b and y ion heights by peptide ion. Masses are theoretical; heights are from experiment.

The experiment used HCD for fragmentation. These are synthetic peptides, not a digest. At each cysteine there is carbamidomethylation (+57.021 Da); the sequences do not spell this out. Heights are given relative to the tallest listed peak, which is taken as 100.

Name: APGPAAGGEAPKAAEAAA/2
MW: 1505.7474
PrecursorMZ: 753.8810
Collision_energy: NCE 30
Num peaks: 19
161.092 15 y2
169.097 33 b2
226.119 28 b3
323.171 30 b4
394.208 47 b5
465.246 36 b6
538.280 30 b13^2+
573.799 37 b14^2+
638.320 25 b15^2+
673.839 46 b16^2+
708.331 66 b9
709.357 47 b17^2+
718.362 54 y17^2+
728.394 31 y8
779.368 100 b10
985.495 22 y11
1042.516 53 y12
1113.553 32 y13
1338.665 35 y16

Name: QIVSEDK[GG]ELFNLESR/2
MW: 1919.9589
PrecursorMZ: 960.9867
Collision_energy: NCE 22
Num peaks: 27
175.119 14 y1
242.150 42 b2
262.151 39 y2
341.218 40 b3
391.194 42 y3
504.278 31 y4
557.293 9 b5
618.321 70 y5
625.330 9 y9^2+
672.320 13 b6
747.365 16 y11^2+
765.389 73 y6
790.881 57 y12^2+
840.415 100 y13^2+
878.473 47 y7
896.957 16 y14^2+
914.458 19 b7
1007.516 52 y8
1043.500 18 b8
1156.584 22 b9
1249.654 26 y9
1303.653 21 b10
1493.723 16 y11
1530.780 8 b12
1580.755 59 y12
1659.822 21 b13
1679.823 19 y13

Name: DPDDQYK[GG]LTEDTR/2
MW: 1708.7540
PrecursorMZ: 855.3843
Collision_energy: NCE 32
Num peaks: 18
175.119 8 y1
213.087 16 b2
276.167 100 y2
328.114 27 b3
391.194 11 y3
443.141 22 b4
520.236 15 y4
571.199 18 b5
621.284 51 y5
734.263 7 b6
734.368 63 y6
797.871 18 y12^2+
976.506 56 y7
1139.569 42 y8
1267.628 15 y9
1319.575 4 b10
1382.655 13 y10
1497.682 13 y11

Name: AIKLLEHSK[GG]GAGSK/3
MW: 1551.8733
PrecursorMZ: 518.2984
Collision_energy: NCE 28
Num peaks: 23
147.113 3 y1
185.128 8 b2
234.145 2 y2
291.166 2 y3
313.223 2 b3
403.250 5 b7^2+
419.225 4 y5
426.307 3 b4
443.230 8 y8^2+
446.766 2 b8^2+
507.752 8 y9^2+
564.294 22 y10^2+
620.836 59 y11^2+
631.864 2 b11^2+
661.363 4 y6
668.434 3 b6
684.883 100 y12^2+
703.891 6 b13^2+
741.425 3 y13^2+
748.395 11 y7
885.454 4 y8
1014.496 3 y9
1127.580 2 y10

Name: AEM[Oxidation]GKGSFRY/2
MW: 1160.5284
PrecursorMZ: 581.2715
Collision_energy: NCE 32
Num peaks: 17
182.081 11 y1
201.087 35 b2
267.123 3 b5^2+
338.182 5 y2
348.122 11 b3
379.203 8 y6^2+
405.144 3 b4
407.714 9 y7^2+
481.232 61 y8^2+
485.251 8 y3
490.735 9 b9^2+
545.753 15 y9^2+
572.283 18 y4
629.304 100 y5
757.399 20 y6
814.421 71 y7
961.456 12 y8

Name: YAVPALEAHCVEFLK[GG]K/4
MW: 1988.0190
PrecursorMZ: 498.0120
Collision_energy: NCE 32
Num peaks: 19
147.113 18 y1
235.108 100 b2
334.176 15 b3
389.251 29 y2
431.229 8 b4
502.266 9 b5
502.335 16 y3
552.624 54 y13^3+
587.805 12 y8^2+
615.350 5 b6
623.324 16 y9^2+
649.403 29 y4
687.845 18 y10^2+
744.393 31 b7
778.446 19 y5
779.906 43 y12^2+
828.432 21 y13^2+
877.514 14 y6
1037.545 15 y7

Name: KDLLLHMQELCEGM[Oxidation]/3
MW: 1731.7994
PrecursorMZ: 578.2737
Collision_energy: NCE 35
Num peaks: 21
166.053 100 y1
223.075 58 y2
244.129 7 b2
352.117 2 y3
357.213 6 b3
360.724 5 b6^2+
426.244 2 b7^2+
470.297 5 b4
490.273 12 b8^2+
512.148 2 y4
554.795 43 b9^2+
583.381 9 b5
611.337 25 b10^2+
691.352 10 b11^2+
720.440 9 b6
755.873 2 b12^2+
784.384 2 b13^2+
851.481 6 b7
979.539 3 b8
1108.582 6 b9
1221.666 5 b10

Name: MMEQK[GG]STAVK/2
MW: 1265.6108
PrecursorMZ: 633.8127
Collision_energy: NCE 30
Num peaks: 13
147.113 69 y1
246.181 39 y2
263.088 66 b2
317.218 19 y3
392.131 27 b3
418.266 13 y4
502.772 20 y8^2+
505.298 56 y5
568.292 20 y9^2+
747.436 36 y6
875.495 32 y7
1004.537 100 y8
1135.578 19 y9

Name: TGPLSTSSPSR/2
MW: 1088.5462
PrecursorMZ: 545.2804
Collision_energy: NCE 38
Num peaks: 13
159.076 4 b2
175.119 4 y1
256.129 17 b3
359.204 6 y3
369.213 1 b4
446.236 8 y4
466.246 6 y9^2+
533.268 20 y5
634.315 35 y6
721.348 100 y7
834.432 26 y8
931.484 6 y9
988.506 2 y10

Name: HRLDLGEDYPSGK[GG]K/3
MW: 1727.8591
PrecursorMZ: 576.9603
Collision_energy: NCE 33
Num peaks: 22
147.113 8 y1
261.643 15 b4^2+
294.167 5 b2
315.682 35 y5^2+
318.185 5 b5^2+
346.696 10 b6^2+
389.251 9 y2
397.214 11 y6^2+
411.217 19 b7^2+
446.272 10 y3
468.730 86 b8^2+
522.278 21 b4
533.304 35 y4
550.262 5 b9^2+
630.357 100 y5
635.362 6 b5
692.384 11 b6
793.420 11 y6
821.426 12 b7
908.447 8 y7
936.453 79 b8
1099.517 14 b9

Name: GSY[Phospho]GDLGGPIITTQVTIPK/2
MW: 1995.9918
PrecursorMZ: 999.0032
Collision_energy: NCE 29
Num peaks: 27
147.113 6 y1
244.166 100 y2
357.250 9 y3
388.090 12 b3
445.112 9 b4
458.297 13 y4
557.366 8 y5
560.139 32 b5
634.385 1 y12^2+
673.223 19 b6
685.424 6 y6
730.244 13 b7
786.472 9 y7
787.266 15 b8
887.520 41 y8
997.403 11 b10
1000.604 27 y9
1110.487 12 b11
1113.688 2 y10
1210.741 37 y11
1267.762 27 y12
1324.783 52 y13
1437.868 12 y14
1539.709 2 b15
1552.895 2 y15
1609.916 5 y16
1753.841 2 b17